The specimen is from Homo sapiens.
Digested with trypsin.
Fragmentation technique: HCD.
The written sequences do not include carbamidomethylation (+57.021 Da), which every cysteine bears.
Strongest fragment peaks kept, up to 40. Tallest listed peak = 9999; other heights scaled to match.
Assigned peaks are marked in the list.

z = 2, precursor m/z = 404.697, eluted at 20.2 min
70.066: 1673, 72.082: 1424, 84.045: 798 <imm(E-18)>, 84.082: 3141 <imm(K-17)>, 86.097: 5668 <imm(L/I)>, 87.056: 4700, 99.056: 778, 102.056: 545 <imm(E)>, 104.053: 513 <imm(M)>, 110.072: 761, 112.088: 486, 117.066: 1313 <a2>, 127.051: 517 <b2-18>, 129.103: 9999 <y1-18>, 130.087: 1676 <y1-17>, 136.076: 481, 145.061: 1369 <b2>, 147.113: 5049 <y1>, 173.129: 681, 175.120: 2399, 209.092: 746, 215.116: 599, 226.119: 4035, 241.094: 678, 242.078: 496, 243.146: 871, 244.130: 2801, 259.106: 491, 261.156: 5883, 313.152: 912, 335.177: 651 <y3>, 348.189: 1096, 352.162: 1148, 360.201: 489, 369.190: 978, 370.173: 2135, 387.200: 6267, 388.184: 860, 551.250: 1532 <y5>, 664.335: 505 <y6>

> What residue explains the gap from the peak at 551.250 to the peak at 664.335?
A difference of 113.085 is observed; it matches leucine or isoleucine (L/I), residue mass 113.084.

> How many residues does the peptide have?
Its length is 8 residues.

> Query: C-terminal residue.
Lysine (K).

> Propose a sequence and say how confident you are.
GSLSEGMK
Reliability: secure
Competing matches: n/a

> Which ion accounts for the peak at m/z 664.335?
m/z 664.335 corresponds to y6, i.e. the last 6 residues (LSEGMK), charge 1+.